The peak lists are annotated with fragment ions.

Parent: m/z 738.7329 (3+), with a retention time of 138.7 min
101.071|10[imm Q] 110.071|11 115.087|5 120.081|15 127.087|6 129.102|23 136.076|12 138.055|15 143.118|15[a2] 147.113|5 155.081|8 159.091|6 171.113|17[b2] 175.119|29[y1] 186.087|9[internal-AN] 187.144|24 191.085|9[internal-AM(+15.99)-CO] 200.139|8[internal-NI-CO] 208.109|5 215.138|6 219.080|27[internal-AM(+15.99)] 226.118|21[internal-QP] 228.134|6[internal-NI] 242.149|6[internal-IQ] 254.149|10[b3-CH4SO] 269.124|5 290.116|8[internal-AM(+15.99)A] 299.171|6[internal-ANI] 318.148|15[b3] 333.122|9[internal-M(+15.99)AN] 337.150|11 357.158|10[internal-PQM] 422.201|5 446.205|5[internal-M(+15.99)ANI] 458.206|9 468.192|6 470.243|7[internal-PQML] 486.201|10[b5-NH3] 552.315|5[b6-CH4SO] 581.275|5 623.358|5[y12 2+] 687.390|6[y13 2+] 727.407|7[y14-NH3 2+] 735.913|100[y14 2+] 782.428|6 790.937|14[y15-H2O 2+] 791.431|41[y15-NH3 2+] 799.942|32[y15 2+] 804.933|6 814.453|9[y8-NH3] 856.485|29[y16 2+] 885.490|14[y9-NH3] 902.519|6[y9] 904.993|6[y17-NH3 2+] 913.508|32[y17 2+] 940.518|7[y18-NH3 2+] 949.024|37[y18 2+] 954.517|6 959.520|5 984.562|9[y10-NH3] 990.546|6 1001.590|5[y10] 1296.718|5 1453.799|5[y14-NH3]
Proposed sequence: VAM(+15.99)ANIQPQMLVAGATSIARR
Assignment confidence: 0.99
Modified residues: oxidation on M3 | Formula: C93H164N30O28S2 | Monoisotopic mass: 2213.1773 Da | Mass error: -0.2 ppm | Intensity explained: 74% | Bond coverage: 11 of 20 | Taxon: Homo sapiens | Residues the ladder does not order: V1-A2, M10-L11, A13-R20

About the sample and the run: Biological source: Homo sapiens. Sample details: material: primary fibroblasts; treatment: untreated control; extract: cytoplasmic fraction; method: LC-MS/MS data-dependent, Q Exactive, label-free. Protease for the digest: trypsin. Fragmentation mode: HCD.